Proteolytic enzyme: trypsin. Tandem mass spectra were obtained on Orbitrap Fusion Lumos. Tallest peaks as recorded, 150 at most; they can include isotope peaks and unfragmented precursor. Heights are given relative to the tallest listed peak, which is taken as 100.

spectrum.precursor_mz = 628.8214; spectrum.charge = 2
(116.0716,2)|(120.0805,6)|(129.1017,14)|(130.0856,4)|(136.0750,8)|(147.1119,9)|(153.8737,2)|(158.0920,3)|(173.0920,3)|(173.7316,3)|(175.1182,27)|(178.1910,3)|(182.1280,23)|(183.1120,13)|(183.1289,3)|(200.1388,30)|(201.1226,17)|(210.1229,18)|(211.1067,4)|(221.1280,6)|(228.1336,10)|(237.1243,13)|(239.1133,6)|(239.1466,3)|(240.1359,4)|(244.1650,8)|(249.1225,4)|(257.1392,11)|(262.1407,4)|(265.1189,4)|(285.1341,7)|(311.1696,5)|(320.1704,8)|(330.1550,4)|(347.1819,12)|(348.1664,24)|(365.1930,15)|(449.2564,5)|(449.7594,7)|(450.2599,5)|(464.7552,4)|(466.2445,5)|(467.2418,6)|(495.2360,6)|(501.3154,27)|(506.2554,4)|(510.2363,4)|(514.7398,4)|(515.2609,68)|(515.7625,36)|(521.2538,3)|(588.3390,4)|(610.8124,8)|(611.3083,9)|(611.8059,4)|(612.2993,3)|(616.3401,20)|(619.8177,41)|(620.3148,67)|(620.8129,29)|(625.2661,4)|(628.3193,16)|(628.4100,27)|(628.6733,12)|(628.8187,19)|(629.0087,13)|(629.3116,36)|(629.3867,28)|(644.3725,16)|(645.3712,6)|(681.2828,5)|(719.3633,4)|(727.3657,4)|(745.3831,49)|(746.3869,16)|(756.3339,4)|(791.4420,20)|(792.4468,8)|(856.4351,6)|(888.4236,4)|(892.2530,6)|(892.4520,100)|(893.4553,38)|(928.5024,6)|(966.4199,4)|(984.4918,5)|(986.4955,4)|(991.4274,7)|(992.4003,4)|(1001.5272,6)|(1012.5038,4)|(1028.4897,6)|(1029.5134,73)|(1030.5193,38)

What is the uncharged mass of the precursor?
1255.628 Da, from (m/z − 1.00728) × 2.

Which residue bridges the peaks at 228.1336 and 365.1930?
The gap is 137.0594, which matches histidine (H), residue mass 137.0589.

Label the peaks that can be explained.
120.0805 imm(F); 158.0920 y1-NH3; 175.1182 y1; 200.1388 a2; 210.1229 b2-H2O; 211.1067 b2-NH3; 228.1336 b2; 257.1392 int(HF-CO); 285.1341 int(HF); 347.1819 b3-H2O; 348.1664 b3-NH3; 365.1930 b3; 495.2360 b4-NH3; 501.3154 y4; 506.2554 y8-H2O 2+; 515.2609 y8 2+; 515.7625 y8 2+ isotope; 616.3401 y5; 619.8177 parent-H2O 2+; 620.3148 parent-NH3 2+; 620.8129 parent-NH3 2+ isotope; 628.8187 parent 2+; 727.3657 y6-H2O; 745.3831 y6; 746.3869 y6 isotope; 756.3339 b6; 892.4520 y7; 893.4553 y7 isotope; 966.4199 b8-NH3; 1029.5134 y8; 1030.5193 y8 isotope

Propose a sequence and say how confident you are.
QVHFEDNLVR, 0.99

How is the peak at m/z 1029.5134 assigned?
m/z 1029.5134 is labelled y8, which refers to the last 8 residues (HFEDNLVR), charge 1+.

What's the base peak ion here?
m/z 892.4520 represents y7, namely the last 7 residues (FEDNLVR), charge 1+.